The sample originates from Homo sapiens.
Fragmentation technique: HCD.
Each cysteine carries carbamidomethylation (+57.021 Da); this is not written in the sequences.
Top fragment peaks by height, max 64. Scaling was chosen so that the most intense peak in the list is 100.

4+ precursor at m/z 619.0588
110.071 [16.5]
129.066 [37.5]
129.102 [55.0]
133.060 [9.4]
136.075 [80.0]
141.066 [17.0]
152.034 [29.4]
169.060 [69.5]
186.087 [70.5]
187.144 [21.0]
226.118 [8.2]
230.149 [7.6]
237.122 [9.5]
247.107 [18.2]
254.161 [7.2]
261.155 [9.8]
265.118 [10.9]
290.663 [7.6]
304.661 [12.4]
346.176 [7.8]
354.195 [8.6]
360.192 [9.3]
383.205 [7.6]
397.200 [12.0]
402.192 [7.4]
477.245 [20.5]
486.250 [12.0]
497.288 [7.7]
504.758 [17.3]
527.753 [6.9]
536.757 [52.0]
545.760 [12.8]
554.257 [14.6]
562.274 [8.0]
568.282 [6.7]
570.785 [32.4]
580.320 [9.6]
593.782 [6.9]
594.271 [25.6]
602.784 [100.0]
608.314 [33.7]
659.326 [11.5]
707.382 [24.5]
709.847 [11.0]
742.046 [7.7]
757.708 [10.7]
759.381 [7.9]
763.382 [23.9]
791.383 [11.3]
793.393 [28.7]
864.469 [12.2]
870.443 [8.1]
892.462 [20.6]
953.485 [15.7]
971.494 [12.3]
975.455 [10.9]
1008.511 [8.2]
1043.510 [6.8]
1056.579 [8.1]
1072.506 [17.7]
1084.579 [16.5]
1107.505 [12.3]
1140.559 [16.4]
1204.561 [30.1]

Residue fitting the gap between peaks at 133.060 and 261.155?
A gap of 128.095 fits lysine (K), residue mass 128.095.

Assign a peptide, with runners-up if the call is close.
1) GQPREPQVYTLPPSREEM[+15.9949]TKN | confident, 99%

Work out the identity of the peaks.
133.060,y1
136.075,imm. Y
169.060,b2-NH3
186.087,b2
226.118,int QP
230.149,int TK
237.122,int YT-CO
247.107,int YT-H2O
254.161,int PR
261.155,y2
265.118,int YT
383.205,int PRE
397.200,b7^2+
402.192,y10^3+
554.257,y9^2+
568.282,b5
570.785,y10-CH4SO^2+
593.782,y10-H2O^2+
594.271,y10-NH3^2+
602.784,y10^2+
608.314,int PREPQ
659.326,y11^2+
707.382,int PREPQV
709.847,y12^2+
759.381,y13-CH4SO^2+
763.382,y19^3+
791.383,y13^2+
793.393,b7
864.469,a8
892.462,b8
1043.510,y9-CH4SO
1107.505,y9
1140.559,y10-CH4SO
1204.561,y10

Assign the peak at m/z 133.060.
For m/z 133.060, the assignment is y1: the last residue (N), charge 1+.

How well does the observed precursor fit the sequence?
Calculation gives m/z 619.0590, hence an error of -0.3 ppm.

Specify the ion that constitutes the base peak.
Ion y10^2+ is the peak at m/z 602.784: the last 10 residues (PPSREEMTKN), charge 2+.